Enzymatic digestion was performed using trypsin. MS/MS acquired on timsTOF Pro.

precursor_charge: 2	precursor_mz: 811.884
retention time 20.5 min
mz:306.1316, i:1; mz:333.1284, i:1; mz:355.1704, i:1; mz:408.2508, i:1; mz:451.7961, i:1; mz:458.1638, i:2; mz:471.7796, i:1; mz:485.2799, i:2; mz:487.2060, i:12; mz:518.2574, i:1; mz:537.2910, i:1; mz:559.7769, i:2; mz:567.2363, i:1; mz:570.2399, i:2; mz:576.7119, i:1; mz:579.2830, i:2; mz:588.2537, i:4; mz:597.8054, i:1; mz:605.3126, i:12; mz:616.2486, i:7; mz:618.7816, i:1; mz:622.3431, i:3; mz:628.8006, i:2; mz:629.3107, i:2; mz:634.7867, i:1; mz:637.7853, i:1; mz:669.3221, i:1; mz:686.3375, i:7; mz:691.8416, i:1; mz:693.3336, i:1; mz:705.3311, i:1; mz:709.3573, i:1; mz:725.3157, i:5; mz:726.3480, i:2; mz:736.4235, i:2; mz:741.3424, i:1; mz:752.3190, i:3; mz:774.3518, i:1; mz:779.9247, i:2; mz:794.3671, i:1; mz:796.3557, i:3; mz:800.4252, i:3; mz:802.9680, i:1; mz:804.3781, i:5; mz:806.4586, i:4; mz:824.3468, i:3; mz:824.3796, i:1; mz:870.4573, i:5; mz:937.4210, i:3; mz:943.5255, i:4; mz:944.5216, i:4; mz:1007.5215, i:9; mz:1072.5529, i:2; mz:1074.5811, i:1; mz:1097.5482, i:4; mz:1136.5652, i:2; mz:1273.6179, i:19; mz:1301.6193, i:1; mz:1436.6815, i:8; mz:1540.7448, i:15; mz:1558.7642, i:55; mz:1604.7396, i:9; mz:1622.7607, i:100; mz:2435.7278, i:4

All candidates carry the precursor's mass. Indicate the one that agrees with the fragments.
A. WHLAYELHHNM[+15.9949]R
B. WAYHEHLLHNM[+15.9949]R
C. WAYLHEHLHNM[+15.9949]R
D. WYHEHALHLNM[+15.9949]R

WYHEHALHLNM[+15.9949]R, option D. b and y ions matched in the spectrum: 2 for A, 5 for B, 4 for C and 11 for D.

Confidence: 99%
Fragment assignments: 485.2799 y4-CH4SO; 487.2060 b3; 559.7769 y9-H2O++; 588.2537 a4; 616.2486 b4; 622.3431 y5-CH4SO; 628.8006 y10-NH3++; 669.3221 y5-NH3; 686.3375 y5; 796.3557 a6; 806.4586 y7-CH4SO; 824.3468 b6; 870.4573 y7; 937.4210 b7; 943.5255 y8-CH4SO; 944.5216 y8-CH4SO isotope; 1007.5215 y8; 1136.5652 y9; 1273.6179 y10; 1301.6193 b10; 1436.6815 y11; 1622.7607 precursor